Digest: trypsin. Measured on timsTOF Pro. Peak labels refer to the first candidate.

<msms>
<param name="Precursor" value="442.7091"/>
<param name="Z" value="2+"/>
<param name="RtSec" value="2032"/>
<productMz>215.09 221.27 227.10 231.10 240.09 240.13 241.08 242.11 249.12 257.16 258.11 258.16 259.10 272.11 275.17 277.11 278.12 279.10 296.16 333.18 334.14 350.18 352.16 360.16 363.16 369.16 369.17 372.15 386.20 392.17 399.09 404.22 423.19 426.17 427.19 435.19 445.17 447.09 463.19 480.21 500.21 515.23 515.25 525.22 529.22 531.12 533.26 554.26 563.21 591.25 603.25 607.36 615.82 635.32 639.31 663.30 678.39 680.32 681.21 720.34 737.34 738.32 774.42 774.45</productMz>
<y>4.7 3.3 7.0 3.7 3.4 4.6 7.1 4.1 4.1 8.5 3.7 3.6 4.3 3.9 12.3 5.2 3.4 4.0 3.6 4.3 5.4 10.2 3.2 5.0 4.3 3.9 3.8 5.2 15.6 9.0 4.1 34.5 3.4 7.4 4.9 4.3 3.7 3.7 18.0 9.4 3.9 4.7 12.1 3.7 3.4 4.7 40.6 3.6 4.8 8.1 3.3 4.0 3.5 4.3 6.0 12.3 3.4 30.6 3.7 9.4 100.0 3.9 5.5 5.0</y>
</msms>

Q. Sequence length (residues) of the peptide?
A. Residues: 7.

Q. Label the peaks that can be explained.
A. y2 (275.17); y3 (404.22); y4 (533.26); y5 (680.32); y6 (737.34); y6^2+ (369.17); b3 (352.16); b6 (738.32); y2-18 (257.16); y3-18 (386.20); y4-18 (515.25); y5-17 (663.30); internal-EQ-18 (240.09); internal-EQ (258.11); internal-GFE (334.14)

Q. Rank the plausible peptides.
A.
1. FGFEEQK (prob. 0.99)

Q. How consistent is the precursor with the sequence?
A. Expected m/z 442.7111; deviation -4.4 ppm.

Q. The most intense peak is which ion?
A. Ion y6 is the peak at m/z 737.34: the last 6 residues (GFEEQK), charge 1+.

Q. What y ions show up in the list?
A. y2, y3, y4, y5 and y6.